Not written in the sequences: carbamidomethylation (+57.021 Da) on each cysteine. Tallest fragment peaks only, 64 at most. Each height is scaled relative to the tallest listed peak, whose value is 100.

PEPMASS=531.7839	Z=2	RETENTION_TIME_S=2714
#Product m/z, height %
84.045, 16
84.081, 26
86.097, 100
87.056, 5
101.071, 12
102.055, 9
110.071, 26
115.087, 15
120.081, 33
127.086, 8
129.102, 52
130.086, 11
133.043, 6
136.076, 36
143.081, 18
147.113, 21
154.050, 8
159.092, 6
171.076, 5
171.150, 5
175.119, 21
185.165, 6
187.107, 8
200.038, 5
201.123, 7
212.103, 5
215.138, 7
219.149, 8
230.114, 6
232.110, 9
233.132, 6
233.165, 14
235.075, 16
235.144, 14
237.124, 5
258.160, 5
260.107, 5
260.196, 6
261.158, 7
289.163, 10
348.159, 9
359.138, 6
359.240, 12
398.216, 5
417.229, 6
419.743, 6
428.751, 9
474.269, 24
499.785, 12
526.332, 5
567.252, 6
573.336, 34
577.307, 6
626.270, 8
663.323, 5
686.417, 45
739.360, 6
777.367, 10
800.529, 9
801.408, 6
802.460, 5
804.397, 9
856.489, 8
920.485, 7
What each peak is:
86.10 imm L/I
115.09 a2
143.08 b2
175.12 y1
212.10 b3-H2O
230.11 b3
348.16 internal SM(+15.99)L
359.14 b4-H2O
359.24 y3
417.23 y7++
474.27 y4
499.79 precursor-CH4SO++
573.34 y5
686.42 y6
856.49 y8-CH4SO
920.49 y8
Top candidate: AASM(+15.99)LVDAIR
Conf.: 99%
Formula: C44H79N13O15S | Error: -0.6 ppm | Bond coverage: 7 of 9 | From protein: Pyruvate carboxylase (100115516, A0A7M7TEM9) | Protein positions: 769-778 | Taxon: Nasonia vitripennis | Measured neutral mass: 1061.553 Da | Stretches of unproven order: A8-I9

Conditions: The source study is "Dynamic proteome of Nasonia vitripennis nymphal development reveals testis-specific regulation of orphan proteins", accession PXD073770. Sample source (organism): Nasonia vitripennis. The sample was digested using trypsin. The instrument used was Q Exactive HF.